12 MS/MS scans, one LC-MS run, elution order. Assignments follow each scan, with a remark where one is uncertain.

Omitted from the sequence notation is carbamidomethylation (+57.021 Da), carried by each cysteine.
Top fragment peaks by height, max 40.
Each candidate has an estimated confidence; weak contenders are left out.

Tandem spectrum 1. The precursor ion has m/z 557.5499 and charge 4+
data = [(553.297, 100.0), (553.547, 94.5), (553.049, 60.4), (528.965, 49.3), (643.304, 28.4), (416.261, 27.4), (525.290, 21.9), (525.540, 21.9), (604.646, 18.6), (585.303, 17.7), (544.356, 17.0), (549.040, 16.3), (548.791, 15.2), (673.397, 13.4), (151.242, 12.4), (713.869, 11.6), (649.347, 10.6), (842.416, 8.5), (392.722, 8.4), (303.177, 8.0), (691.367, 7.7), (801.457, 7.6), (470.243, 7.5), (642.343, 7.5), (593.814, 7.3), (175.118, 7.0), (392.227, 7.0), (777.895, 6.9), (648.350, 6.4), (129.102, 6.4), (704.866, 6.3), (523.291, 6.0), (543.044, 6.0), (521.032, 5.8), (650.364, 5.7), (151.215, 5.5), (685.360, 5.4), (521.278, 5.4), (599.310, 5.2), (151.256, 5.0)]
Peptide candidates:
- KRMSPKPELTEEQKQEIR | 90%
Chemical formula: C94H163N29O31S
Precursor mass error: -3.8 ppm
Bond coverage: 5 of 17
Order not shown by the fragments: K1-M3, S4-E11, K14-I17
Explained peaks: parent-NH3++++ at 553.297; parent-NH3++++ iso1 at 553.547; parent-H2O++++ at 553.049; y15+++ at 604.646; y5 at 673.397; b12++ at 713.869; b11++ at 649.347; y6-NH3++ at 392.722; y6 at 801.457; y1 at 175.118; y6-H2O++ at 392.227; b13++ at 777.895; b12-H2O++ at 704.866

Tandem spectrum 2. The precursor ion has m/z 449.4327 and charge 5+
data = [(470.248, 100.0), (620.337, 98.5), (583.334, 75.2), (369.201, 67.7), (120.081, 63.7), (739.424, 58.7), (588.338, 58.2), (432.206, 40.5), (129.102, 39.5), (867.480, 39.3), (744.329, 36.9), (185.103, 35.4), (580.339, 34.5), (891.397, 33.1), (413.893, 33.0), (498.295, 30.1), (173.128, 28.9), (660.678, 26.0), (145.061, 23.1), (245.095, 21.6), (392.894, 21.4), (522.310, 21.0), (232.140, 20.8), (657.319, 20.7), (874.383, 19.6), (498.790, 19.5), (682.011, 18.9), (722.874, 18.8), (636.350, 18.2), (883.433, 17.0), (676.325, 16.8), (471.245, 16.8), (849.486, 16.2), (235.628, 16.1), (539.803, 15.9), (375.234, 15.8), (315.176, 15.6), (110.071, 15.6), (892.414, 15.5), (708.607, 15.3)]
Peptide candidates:
- ISGGNDKQGFPM[Oxidation]KQGVLTHGR | 90%
Chemical formula: C95H155N31O30S
Precursor mass error: -0.3 ppm
Bond coverage: 8 of 20
Order not shown by the fragments: I1-F10, P11-M12, G15-V16, G20-R21
Explained peaks: y4 at 470.248; y11++ at 620.337; y5 at 583.334; y3 at 369.201; imm. F at 120.081; y7 at 739.424; y11-CH4SO++ at 588.338; y8 at 867.480; y3++ at 185.103; y11+++ at 413.893; y9++ at 498.295; a2 at 173.128; int(SG) at 145.061; int(PM[Oxidation]) at 245.095; y2 at 232.140; y4++ at 235.628; imm. H at 110.071

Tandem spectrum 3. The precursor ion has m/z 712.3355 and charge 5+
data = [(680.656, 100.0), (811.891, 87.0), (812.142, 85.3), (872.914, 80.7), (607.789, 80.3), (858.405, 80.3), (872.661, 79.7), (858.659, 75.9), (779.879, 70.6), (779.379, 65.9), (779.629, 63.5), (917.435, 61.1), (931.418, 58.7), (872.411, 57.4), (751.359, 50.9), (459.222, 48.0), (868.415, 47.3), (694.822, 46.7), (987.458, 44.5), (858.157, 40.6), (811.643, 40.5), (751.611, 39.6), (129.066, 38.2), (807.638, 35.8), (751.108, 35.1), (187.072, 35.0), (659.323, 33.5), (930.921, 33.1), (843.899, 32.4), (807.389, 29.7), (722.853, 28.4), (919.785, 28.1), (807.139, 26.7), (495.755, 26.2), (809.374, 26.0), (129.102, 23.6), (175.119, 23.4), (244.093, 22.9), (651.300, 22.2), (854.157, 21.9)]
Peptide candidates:
- AGGEELDEGVAKDNAKIDGATQSSPAEPKSEDADR | 90%
Chemical formula: C144H233N43O62
Precursor mass error: +0.3 ppm
Bond coverage: 10 of 34
Order not shown by the fragments: A1-G2, G3-E8, G9-K16, D18-A20, T21-Q22, P25-E27, P28-D34
Explained peaks: y11++ at 607.789; y8 at 917.435; y18++ iso1 at 931.418; y8++ at 459.222; y13++ at 694.822; y19++ at 987.458; b2 at 129.066; y18++ at 930.921; y27+++ at 919.785; y15++ at 809.374; y1 at 175.119; int(GGE) at 244.093; y12++ at 651.300

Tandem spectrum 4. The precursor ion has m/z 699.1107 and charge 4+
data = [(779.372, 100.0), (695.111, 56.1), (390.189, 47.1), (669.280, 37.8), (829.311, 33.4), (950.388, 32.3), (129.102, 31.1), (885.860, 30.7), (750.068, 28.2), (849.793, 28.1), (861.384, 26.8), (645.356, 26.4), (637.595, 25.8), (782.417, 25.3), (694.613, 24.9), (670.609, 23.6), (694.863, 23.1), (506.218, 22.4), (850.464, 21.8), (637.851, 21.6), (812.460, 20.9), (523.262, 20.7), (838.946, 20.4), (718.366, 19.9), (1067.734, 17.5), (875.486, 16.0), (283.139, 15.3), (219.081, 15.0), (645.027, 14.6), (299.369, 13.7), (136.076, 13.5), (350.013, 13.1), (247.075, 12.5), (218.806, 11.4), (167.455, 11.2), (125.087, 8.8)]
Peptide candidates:
- DMNGKSLDGKAIKVEQATKPSFESGR | 90%
Chemical formula: C118H197N35O41S
Precursor mass error: +0.4 ppm
Bond coverage: 7 of 25
Order not shown by the fragments: D1-M2, N3-K5, S6-D8, G9-A11, V14-K19, P20-R26
Explained peaks: y7 at 779.372; parent-NH3++++ iso1 at 695.111; y7++ at 390.189; y21+++ at 750.068; y24+++ at 849.793; b8 at 861.384; y18+++ iso1 at 645.356; y24++++ at 637.595; y14++ at 782.417; parent-H2O++++ at 694.613; parent-NH3++++ at 694.863; y24++++ iso1 at 637.851; y15++ at 838.946; y13++ at 718.366; a2 at 219.081; y18+++ at 645.027; b2 at 247.075

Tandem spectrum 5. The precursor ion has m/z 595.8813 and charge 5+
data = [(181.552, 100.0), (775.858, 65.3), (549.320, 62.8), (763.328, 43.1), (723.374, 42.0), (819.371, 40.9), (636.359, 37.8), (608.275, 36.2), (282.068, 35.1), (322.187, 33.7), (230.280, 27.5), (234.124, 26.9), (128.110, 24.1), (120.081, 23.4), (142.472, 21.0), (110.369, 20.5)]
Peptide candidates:
- IHTGEKPYECVQCGKSYSQSSNLFR | 60%
- none of these | 40%
Explained peaks: y4 at 549.320; y6 at 723.374; y5 at 636.359; b10++ at 608.275; y2 at 322.187; imm. F at 120.081

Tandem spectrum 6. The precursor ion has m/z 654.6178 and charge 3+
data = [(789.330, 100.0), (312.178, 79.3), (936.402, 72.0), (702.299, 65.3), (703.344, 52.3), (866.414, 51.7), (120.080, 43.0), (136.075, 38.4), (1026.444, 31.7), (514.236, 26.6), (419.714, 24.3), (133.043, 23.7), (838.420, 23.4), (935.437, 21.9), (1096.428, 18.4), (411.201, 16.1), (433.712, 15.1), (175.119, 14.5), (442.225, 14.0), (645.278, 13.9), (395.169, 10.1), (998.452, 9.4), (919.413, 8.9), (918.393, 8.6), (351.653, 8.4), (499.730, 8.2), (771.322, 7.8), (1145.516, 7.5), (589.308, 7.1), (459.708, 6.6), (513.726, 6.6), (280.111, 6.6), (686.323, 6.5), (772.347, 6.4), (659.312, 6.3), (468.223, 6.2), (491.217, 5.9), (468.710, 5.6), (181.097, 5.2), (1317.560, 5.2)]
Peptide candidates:
- FGRDLNYCFSGMSDHR | 99%
Chemical formula: C83H120N26O26S2
Precursor mass error: +0.4 ppm
Bond coverage: 9 of 15
Order not shown by the fragments: F1-L5, N6-Y7, S13-D14
Explained peaks: y7 at 789.330; y2 at 312.178; y8 at 936.402; y6 at 702.299; b7 at 866.414; imm. F at 120.080; imm. Y at 136.075; b8 at 1026.444; y4 at 514.236; imm. C(cam) at 133.043; a7 at 838.420; y9 at 1096.428; b7++ at 433.712; y1 at 175.119; y5 at 645.278; y7++ at 395.169; a8 at 998.452; y8-H2O at 918.393; y6++ at 351.653; y7-H2O at 771.322; b5 at 589.308; b8++ at 513.726; b6-NH3 at 686.323; b11 at 1317.560

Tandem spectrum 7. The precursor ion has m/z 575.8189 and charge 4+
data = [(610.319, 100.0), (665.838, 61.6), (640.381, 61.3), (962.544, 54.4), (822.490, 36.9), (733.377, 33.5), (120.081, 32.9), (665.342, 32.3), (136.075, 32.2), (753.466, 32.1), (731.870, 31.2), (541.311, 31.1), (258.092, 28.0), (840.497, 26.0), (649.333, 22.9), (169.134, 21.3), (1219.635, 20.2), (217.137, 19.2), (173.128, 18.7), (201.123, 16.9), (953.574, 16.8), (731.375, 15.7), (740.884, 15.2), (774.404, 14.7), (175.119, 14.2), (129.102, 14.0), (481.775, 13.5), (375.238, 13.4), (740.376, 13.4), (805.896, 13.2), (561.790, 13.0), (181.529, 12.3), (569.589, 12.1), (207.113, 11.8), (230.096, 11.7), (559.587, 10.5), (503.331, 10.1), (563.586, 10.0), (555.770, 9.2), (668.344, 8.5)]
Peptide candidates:
- VRLGDVISIQPCPDVKYGKR | 90%
Chemical formula: C101H170N30O29S
Precursor mass error: -0.3 ppm
Bond coverage: 9 of 19
Order not shown by the fragments: V1-D5, P13-K19
Explained peaks: y10++ at 610.319; y11-NH3++ at 665.838; b6 at 640.381; y8 at 962.544; b8-H2O at 822.490; b2-NH3++ at 120.081; y11-H2O++ at 665.342; imm. Y at 136.075; b7 at 753.466; b5 at 541.311; int(PC) at 258.092; b8 at 840.497; y10 at 1219.635; int(IS-CO) at 173.128; int(IS) at 201.123; b9 at 953.574; y13++ at 774.404; y1 at 175.119; y8++ at 481.775; y9++ at 561.790; int(PC-CO) at 230.096

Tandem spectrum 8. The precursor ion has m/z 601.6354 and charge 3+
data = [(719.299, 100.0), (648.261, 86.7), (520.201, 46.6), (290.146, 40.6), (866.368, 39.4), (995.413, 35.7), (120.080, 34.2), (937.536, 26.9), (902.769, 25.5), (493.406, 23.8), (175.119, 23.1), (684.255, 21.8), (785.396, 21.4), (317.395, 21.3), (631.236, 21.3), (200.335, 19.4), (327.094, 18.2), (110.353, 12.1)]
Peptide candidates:
- [Gln->pyro-Glu]-QKVKELVEFAQDDDR | 99%
Chemical formula: C78H123N21O28
Precursor mass error: -0.2 ppm
Bond coverage: 7 of 14
Order not shown by the fragments: Q1-V7
Explained peaks: y6 at 719.299; y5 at 648.261; y4 at 520.201; y2 at 290.146; y7 at 866.368; y8 at 995.413; imm. F at 120.080; b8 at 937.536; y1 at 175.119; y5-NH3 at 631.236

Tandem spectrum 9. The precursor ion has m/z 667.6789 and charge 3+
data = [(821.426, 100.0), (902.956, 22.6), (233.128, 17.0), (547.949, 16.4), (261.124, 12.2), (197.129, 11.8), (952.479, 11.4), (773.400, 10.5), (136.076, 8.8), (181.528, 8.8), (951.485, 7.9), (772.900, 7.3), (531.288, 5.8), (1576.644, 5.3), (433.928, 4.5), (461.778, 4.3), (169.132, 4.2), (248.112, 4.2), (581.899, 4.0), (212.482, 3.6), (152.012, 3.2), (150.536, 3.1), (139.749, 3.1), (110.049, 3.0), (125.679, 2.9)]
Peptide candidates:
- VPYPGMVNREVLDQVER | 90%
Chemical formula: C87H141N25O27S
Precursor mass error: -0.0 ppm
Bond coverage: 5 of 16
Order not shown by the fragments: G5-D13, Q14-R17
Explained peaks: y14++ at 821.426; y15++ at 902.956; int(PY-CO) at 233.128; y14+++ at 547.949; int(PY) at 261.124; b2 at 197.129; y13++ iso1 at 773.400; imm. Y at 136.076; y16++ at 951.485; y13++ at 772.900; y4 at 531.288; a2 at 169.132

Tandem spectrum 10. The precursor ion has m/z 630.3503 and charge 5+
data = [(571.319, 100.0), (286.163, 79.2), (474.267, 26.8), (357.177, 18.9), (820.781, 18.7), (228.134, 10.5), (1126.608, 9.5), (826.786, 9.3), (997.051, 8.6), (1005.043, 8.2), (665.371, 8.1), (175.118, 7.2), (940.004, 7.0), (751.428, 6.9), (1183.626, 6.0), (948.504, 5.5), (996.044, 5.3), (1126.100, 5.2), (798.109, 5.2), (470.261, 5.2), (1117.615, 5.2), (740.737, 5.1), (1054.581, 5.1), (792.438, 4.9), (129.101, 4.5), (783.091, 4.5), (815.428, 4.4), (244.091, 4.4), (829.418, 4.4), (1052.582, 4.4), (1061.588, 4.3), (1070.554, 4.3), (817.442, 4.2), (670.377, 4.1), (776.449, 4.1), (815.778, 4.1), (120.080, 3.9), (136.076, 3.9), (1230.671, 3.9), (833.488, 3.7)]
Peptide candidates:
- INEILSNALKRGEIIAKQGGGGGGGSVPGIER | 90%
Chemical formula: C134H231N43O44
Precursor mass error: -0.3 ppm
Bond coverage: 10 of 31
Order not shown by the fragments: I1-N2, L5-S6, N7-R11, G12-I14, I15-S26, G29-E31
Explained peaks: y5 at 571.319; y5++ at 286.163; y4 at 474.267; b3 at 357.177; b2 at 228.134; b26+++ at 826.786; y1 at 175.118; y21++ at 948.504; b4 at 470.261; int(NE) at 244.091; b6 at 670.377; b14++ at 776.449; b26-H2O++ at 1230.671

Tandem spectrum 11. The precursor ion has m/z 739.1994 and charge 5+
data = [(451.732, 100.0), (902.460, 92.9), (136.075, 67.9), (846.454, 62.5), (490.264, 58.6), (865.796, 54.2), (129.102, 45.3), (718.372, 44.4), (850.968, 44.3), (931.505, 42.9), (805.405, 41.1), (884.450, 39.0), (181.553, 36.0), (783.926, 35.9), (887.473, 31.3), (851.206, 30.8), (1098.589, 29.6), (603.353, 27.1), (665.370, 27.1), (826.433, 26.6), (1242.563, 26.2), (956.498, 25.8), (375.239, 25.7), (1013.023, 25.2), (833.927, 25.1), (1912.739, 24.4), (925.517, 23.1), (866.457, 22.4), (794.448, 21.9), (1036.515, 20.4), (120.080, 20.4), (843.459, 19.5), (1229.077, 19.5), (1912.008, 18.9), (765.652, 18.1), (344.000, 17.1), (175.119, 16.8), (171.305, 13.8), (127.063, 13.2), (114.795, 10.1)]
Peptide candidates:
- FLEKFKPGKWMIQYNNLNLKTPVPSDIDISR | 90%
Chemical formula: C171H267N43O46S
Precursor mass error: +0.3 ppm
Bond coverage: 10 of 30
Order not shown by the fragments: F1-F5, K6-N16, L17-T21, P22-V23, I29-S30
Explained peaks: y8++ at 451.732; y8 at 902.460; imm. Y at 136.075; y4 at 490.264; y6 at 718.372; y7 at 805.405; y8-H2O at 884.450; y10 at 1098.589; y5 at 603.353; b5 at 665.370; y3 at 375.239; b16++ at 1013.023; imm. F at 120.080; y1 at 175.119

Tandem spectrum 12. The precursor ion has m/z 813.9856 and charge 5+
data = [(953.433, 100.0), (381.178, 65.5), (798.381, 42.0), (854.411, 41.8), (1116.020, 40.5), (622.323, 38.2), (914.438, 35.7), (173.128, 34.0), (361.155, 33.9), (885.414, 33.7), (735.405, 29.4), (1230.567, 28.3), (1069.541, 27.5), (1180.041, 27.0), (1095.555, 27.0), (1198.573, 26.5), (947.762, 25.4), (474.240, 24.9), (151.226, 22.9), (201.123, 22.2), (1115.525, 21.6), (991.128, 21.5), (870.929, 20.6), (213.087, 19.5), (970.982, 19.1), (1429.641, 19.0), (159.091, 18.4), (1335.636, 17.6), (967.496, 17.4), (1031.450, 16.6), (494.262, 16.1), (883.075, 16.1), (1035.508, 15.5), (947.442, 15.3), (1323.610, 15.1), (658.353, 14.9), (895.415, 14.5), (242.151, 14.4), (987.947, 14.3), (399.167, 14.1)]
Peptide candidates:
- TVCLPPADLQLPDWTECELSGYGKHEALSPFYSER | 99%
Chemical formula: C181H269N45O58S2
Precursor mass error: -0.2 ppm
Bond coverage: 20 of 34
Order not shown by the fragments: T1-V2, P5-D8, P12-D13, G21-K24, A27-L28, P30-R35
Explained peaks: y24+++ at 953.433; int(PPAD) at 381.178; y6 at 798.381; b8 at 854.411; y19++ iso1 at 1116.020; int(PPADLQ) at 622.323; y16++ at 914.438; a2 at 173.128; b3 at 361.155; y7 at 885.414; y21++ at 1230.567; y9 at 1069.541; y20++ at 1180.041; b10 at 1095.555; y10 at 1198.573; b4 at 474.240; b2 at 201.123; y19++ at 1115.525; y25+++ at 991.128; y15++ at 870.929; int(PD) at 213.087; y17++ at 970.982; y24++ at 1429.641; imm. W at 159.091; y11 at 1335.636; b9 at 967.496; int(PPADL) at 494.262; y18++ at 1035.508; y22++ at 1323.610; int(LQ) at 242.151; int(PDW) at 399.167

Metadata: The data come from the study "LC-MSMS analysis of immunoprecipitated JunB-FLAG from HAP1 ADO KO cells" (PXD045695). Sample from Homo sapiens. Recorded for this sample: strain: HAP1; material: cells; genotype: ADO knockout, transfected with JUNB-FLAG plasmid; health: chronic myelogenous leukemia derived cell line; treatment: non-targeting control siRNA; dose: 25 nM siRNA; medium: IMDM; extract: JUNB-FLAG immunoprecipitation (Flag-Trap), Arg-C digest. Acquired on Orbitrap Eclipse with HCD.